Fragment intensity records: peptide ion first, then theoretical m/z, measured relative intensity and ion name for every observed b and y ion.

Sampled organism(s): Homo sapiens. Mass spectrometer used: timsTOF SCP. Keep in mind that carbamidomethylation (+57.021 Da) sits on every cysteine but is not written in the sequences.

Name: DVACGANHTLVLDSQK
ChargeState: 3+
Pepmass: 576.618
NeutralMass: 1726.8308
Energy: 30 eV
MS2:
mz 215.10, rel_int 42, annotation b2 / mz 286.14, rel_int 37, annotation b3 / mz 362.20, rel_int 36, annotation y3
mz 446.17, rel_int 35, annotation b4 / mz 477.23, rel_int 49, annotation y4 / mz 520.79, rel_int 50, annotation y9++
mz 577.81, rel_int 37, annotation y10++ / mz 590.31, rel_int 16, annotation y5 / mz 641.84, rel_int 45, annotation y12++
mz 689.38, rel_int 32, annotation y6 / mz 721.86, rel_int 55, annotation y13++ / mz 757.38, rel_int 100, annotation y14++
mz 802.47, rel_int 21, annotation y7 / mz 825.33, rel_int 27, annotation b8 / mz 903.51, rel_int 25, annotation y8
mz 1040.57, rel_int 32, annotation y9

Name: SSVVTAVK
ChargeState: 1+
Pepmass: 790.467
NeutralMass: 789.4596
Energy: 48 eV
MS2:
mz 274.14, rel_int 96, annotation b3 / mz 317.22, rel_int 83, annotation y3 / mz 373.21, rel_int 91, annotation b4
mz 418.27, rel_int 100, annotation y4 / mz 474.26, rel_int 61, annotation b5 / mz 517.33, rel_int 37, annotation y5
mz 545.29, rel_int 73, annotation b6 / mz 616.40, rel_int 22, annotation y6 / mz 644.36, rel_int 49, annotation b7
mz 703.43, rel_int 47, annotation y7

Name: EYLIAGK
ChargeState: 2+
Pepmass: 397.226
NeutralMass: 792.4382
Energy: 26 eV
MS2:
mz 204.13, rel_int 21, annotation y2 / mz 275.17, rel_int 34, annotation y3 / mz 293.11, rel_int 42, annotation b2
mz 388.26, rel_int 65, annotation y4 / mz 501.34, rel_int 100, annotation y5 / mz 590.32, rel_int 24, annotation b5
mz 664.40, rel_int 34, annotation y6

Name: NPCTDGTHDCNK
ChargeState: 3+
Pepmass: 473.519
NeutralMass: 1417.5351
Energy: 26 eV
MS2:
mz 212.10, rel_int 35, annotation b2 / mz 372.13, rel_int 12, annotation b3 / mz 416.17, rel_int 53, annotation y7++
mz 421.19, rel_int 33, annotation y3 / mz 473.69, rel_int 43, annotation y8++ / mz 524.21, rel_int 61, annotation y9++
mz 536.21, rel_int 49, annotation y4 / mz 579.70, rel_int 20, annotation b10++ / mz 604.23, rel_int 100, annotation y10++
mz 652.75, rel_int 23, annotation y11++ / mz 673.27, rel_int 55, annotation y5 / mz 774.32, rel_int 35, annotation y6
mz 831.34, rel_int 24, annotation y7 / mz 946.37, rel_int 32, annotation y8 / mz 1047.42, rel_int 4, annotation y9

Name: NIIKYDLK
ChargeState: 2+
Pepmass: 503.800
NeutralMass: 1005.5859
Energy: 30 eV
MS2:
mz 228.13, rel_int 39, annotation b2 / mz 260.20, rel_int 37, annotation y2 / mz 341.22, rel_int 34, annotation b3
mz 375.22, rel_int 23, annotation y3 / mz 469.31, rel_int 9, annotation b4 / mz 538.29, rel_int 38, annotation y4
mz 632.38, rel_int 18, annotation b5 / mz 666.38, rel_int 60, annotation y5 / mz 747.40, rel_int 31, annotation b6
mz 779.47, rel_int 100, annotation y6 / mz 860.49, rel_int 20, annotation b7 / mz 892.55, rel_int 35, annotation y7

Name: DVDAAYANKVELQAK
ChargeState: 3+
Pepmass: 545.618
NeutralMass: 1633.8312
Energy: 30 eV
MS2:
mz 215.10, rel_int 43, annotation b2 / mz 330.13, rel_int 52, annotation b3 / mz 346.21, rel_int 70, annotation y3
mz 459.29, rel_int 22, annotation y4 / mz 472.20, rel_int 17, annotation b5 / mz 524.26, rel_int 23, annotation b10++
mz 582.32, rel_int 100, annotation y10++ / mz 588.34, rel_int 32, annotation y5 / mz 617.84, rel_int 52, annotation y11++
mz 635.27, rel_int 36, annotation b6 / mz 653.36, rel_int 52, annotation y12++ / mz 687.40, rel_int 27, annotation y6
mz 710.88, rel_int 71, annotation y13++ / mz 760.41, rel_int 15, annotation y14++ / mz 815.50, rel_int 10, annotation y7
mz 929.54, rel_int 20, annotation y8 / mz 1000.58, rel_int 43, annotation y9 / mz 1234.68, rel_int 51, annotation y11

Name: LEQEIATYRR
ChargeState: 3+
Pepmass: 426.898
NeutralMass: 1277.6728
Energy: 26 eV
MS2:
mz 243.13, rel_int 20, annotation b2 / mz 298.17, rel_int 16, annotation y4++ / mz 331.22, rel_int 26, annotation y2
mz 333.69, rel_int 36, annotation y5++ / mz 371.19, rel_int 5, annotation b3 / mz 390.23, rel_int 28, annotation y6++
mz 454.75, rel_int 18, annotation y7++ / mz 494.28, rel_int 12, annotation y3 / mz 500.24, rel_int 17, annotation b4
mz 518.78, rel_int 100, annotation y8++ / mz 583.30, rel_int 84, annotation y9++ / mz 595.33, rel_int 28, annotation y4
mz 666.37, rel_int 31, annotation y5 / mz 779.45, rel_int 21, annotation y6 / mz 908.49, rel_int 21, annotation y7

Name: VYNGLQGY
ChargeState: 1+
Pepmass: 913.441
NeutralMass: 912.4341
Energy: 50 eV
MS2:
mz 367.16, rel_int 72, annotation y3 / mz 434.20, rel_int 41, annotation b4 / mz 480.25, rel_int 100, annotation y4
mz 537.27, rel_int 72, annotation y5 / mz 547.29, rel_int 54, annotation b5 / mz 651.31, rel_int 69, annotation y6
mz 675.35, rel_int 47, annotation b6 / mz 814.37, rel_int 19, annotation y7

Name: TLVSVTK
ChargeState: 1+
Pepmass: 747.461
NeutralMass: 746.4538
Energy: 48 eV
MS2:
mz 215.14, rel_int 70, annotation b2 / mz 248.16, rel_int 64, annotation y2 / mz 314.21, rel_int 56, annotation b3
mz 347.23, rel_int 44, annotation y3 / mz 401.24, rel_int 100, annotation b4 / mz 434.26, rel_int 87, annotation y4
mz 533.33, rel_int 61, annotation y5 / mz 601.36, rel_int 73, annotation b6 / mz 646.41, rel_int 55, annotation y6

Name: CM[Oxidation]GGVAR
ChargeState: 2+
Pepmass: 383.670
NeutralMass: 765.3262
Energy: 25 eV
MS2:
mz 246.16, rel_int 48, annotation y2 / mz 308.07, rel_int 54, annotation b2 / mz 345.22, rel_int 66, annotation y3
mz 402.25, rel_int 71, annotation y4 / mz 459.27, rel_int 100, annotation y5

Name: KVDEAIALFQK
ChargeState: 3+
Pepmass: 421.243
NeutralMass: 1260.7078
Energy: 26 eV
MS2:
mz 422.24, rel_int 79, annotation y3 / mz 535.32, rel_int 83, annotation y4 / mz 543.28, rel_int 96, annotation b5
mz 606.36, rel_int 100, annotation y5 / mz 719.45, rel_int 20, annotation y6

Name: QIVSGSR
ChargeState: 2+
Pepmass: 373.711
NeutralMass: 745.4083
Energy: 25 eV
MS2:
mz 319.17, rel_int 19, annotation y3 / mz 341.22, rel_int 8, annotation b3 / mz 406.20, rel_int 35, annotation y4
mz 505.27, rel_int 100, annotation y5 / mz 618.36, rel_int 17, annotation y6

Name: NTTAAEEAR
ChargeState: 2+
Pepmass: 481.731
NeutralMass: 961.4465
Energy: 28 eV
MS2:
mz 246.16, rel_int 100, annotation y2 / mz 375.20, rel_int 50, annotation y3 / mz 504.24, rel_int 31, annotation y4
mz 575.28, rel_int 77, annotation y5 / mz 646.32, rel_int 39, annotation y6 / mz 747.36, rel_int 82, annotation y7
mz 848.41, rel_int 56, annotation y8